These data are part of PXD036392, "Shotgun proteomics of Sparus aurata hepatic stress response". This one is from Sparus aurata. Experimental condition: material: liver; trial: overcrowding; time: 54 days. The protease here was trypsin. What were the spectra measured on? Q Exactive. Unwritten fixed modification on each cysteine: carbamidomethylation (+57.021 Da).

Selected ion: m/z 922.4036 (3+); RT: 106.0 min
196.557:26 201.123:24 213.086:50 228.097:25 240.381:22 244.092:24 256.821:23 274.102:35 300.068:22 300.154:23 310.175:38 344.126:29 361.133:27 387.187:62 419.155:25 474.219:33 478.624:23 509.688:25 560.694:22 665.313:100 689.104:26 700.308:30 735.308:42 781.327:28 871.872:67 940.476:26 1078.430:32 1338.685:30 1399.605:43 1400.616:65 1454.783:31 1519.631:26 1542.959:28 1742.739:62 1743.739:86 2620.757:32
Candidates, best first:
#1 SALDYSSADIPDMPSCDFKPEEYK (prob. 0.90)
PTMs: only the fixed ones; Chemical formula: C120H177N27O44S2; Calculated monoisotopic mass: 2764.1884 Da; Intensity explained: 56%; Cleavages seen: 6 of 23; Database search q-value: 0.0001; Source protein: Alanine--glyoxylate aminotransferase 2, mitochondrial (AGXT2, A0A671W0F8); Protein positions: 39-62; Protein's organism: Sparus aurata; Measured neutral mass: 2764.189 Da; Order not shown by the fragments: S1-D4, Y5-I10, P11-M13, P14-D17, F18-K19, P20-E22, Y23-K24
Fragment annotation: 274.102 = internal-SAD | 300.154 = internal-ALD | 310.175 = y2 | 344.126 = internal-PDM | 361.133 = internal-SSAD | 387.187 = b4 | 665.313 = y5 | 700.308 = y11 2+ | 735.308 = internal-PSCDFK | 871.872 = y14 2+ | 940.476 = y7 | 1399.605 = y11 | 1400.616 = y11 13C | 1742.739 = y14 | 1743.739 = y14 13C